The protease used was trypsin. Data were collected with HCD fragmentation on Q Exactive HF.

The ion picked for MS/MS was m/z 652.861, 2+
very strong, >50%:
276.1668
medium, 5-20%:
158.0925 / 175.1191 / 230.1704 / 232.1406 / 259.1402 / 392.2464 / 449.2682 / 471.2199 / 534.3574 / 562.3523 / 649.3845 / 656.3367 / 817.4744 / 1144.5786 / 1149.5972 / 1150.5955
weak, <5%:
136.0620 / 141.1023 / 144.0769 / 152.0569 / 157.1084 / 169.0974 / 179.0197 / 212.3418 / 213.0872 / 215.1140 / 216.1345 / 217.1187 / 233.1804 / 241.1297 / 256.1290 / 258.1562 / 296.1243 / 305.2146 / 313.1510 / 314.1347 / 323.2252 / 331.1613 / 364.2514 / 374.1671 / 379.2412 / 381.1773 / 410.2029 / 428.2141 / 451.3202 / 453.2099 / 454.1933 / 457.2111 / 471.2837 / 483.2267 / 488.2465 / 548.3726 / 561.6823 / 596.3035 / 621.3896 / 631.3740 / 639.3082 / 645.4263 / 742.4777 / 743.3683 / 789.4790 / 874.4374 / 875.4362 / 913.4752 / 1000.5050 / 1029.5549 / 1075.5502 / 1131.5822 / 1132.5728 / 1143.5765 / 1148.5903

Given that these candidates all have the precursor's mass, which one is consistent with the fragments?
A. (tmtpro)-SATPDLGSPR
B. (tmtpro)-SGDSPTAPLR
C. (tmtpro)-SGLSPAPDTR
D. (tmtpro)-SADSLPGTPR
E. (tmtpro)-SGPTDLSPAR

(C)

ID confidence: secure, 99%
Fragment ions:
- y2, 276.1668
- b4, 649.3845
- y1, 175.1191
- b3, 562.3523
- y4-NH3, 471.2199
- y2-NH3, 259.1402
- b2, 449.2682
- a3, 534.3574
- b6, 817.4744
- b1, 392.2464
- y1-NH3, 158.0925
- y6, 656.3367
- b8, 1029.5549
- b4-H2O, 631.3740
- internal-PD, 213.0872
- y2-H2O, 258.1562
- a4, 621.3896
- a6, 789.4790
- whole tag, 305.2146
- y4, 488.2465
- internal-PDT, 314.1347
- y7, 743.3683
- y9, 913.4752
- y1-H2O, 157.1084
- a1, 364.2514
- internal-PAPD, 381.1773
- y6-NH3, 639.3082
- internal-SPA, 256.1290
- y3-NH3, 374.1671
- internal-PDT-H2O, 296.1243
- internal-PA, 169.0974
- internal-PA-CO, 141.1023